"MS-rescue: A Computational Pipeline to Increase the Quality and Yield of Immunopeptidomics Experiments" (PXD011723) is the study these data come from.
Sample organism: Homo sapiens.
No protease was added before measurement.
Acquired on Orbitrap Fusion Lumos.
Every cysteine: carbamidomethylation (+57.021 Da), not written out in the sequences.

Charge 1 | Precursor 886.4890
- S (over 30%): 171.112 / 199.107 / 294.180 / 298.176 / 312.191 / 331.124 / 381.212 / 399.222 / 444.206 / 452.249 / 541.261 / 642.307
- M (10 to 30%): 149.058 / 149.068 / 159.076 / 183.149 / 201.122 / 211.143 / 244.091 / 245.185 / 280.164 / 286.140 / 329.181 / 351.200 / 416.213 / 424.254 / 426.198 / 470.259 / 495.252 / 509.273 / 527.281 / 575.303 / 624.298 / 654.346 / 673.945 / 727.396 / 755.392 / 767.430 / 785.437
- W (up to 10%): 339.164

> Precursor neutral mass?
885.482 Da, from (m/z − 1.00728) × 1.

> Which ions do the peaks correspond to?
| m/z | ion |
|---|---|
| 159.076 | int(SA) |
| 171.112 | a2 |
| 183.149 | int(PI-CO) |
| 199.107 | b2 |
| 201.122 | int(IS) |
| 211.143 | int(PI) |
| 244.091 | int(AGD) |
| 245.185 | y2 |
| 280.164 | int(PIS-H2O) |
| 286.140 | int(GDL) |
| 298.176 | int(PIS) |
| 312.191 | b3 |
| 329.181 | int(ISAG) |
| 331.124 | int(SAGD) |
| 381.212 | b4-H2O |
| 399.222 | b4 |
| 452.249 | b5-H2O |
| 470.259 | b5 |
| 509.273 | b6-H2O |
| 527.281 | b6 |
| 541.261 | int(PISAGD) |
| 575.303 | y6 |
| 624.298 | b7-H2O |
| 642.307 | b7 |
| 727.396 | a8 |
| 755.392 | b8 |
| 767.430 | y8-H2O |
| 785.437 | y8 |

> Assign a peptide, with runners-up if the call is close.
TPISAGDLL
Posterior probability: 99%

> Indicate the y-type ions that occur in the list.
y2, y6 and y8.

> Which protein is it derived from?
THO complex subunit 5 (THOC5, Q13769), residues 387 to 395.

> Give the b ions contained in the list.
b2, b3, b4, b5, b6, b7 and b8.

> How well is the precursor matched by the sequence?
The error is +1.1 ppm, given a calculated m/z of 886.4880.